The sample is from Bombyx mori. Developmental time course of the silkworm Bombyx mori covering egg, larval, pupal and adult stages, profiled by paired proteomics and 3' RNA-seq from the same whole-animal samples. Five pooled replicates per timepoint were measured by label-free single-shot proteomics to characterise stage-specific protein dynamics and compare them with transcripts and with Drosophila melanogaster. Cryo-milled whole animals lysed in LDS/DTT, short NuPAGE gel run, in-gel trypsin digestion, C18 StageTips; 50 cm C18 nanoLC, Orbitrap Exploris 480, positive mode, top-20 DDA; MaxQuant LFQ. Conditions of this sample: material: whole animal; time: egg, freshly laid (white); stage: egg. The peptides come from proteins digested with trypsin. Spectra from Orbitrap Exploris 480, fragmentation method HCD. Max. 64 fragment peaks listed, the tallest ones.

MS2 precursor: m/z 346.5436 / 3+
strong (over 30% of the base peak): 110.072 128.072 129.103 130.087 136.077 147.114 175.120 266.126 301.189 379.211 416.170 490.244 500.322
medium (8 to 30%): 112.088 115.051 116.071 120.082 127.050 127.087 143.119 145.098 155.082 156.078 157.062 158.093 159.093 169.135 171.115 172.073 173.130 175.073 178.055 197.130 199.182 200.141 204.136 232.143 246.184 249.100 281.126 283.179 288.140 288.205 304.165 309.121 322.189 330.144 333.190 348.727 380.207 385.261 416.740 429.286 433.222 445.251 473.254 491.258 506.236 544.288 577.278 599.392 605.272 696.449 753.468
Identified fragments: 129.103 -> y1-H2O; 130.087 -> y1-NH3; 143.119 -> a2; 147.114 -> y1; 171.115 -> b2; 204.136 -> y2; 283.179 -> y3-H2O; 301.189 -> y3; 348.727 -> y7^2+; 429.286 -> y4; 500.322 -> y5; 599.392 -> y6; 696.449 -> y7; 753.468 -> y8
Candidates, best first:
  LGNGPVAKPGK (confidence 0.99)
Elemental formula: C46H80N14O13 | Error: +5.8 ppm | Matched intensity: 32% | From protein: FK506-binding protein (FKBP45, Q4JI71) | Taxon: Bombyx mori | Neutral mass: 1036.609 Da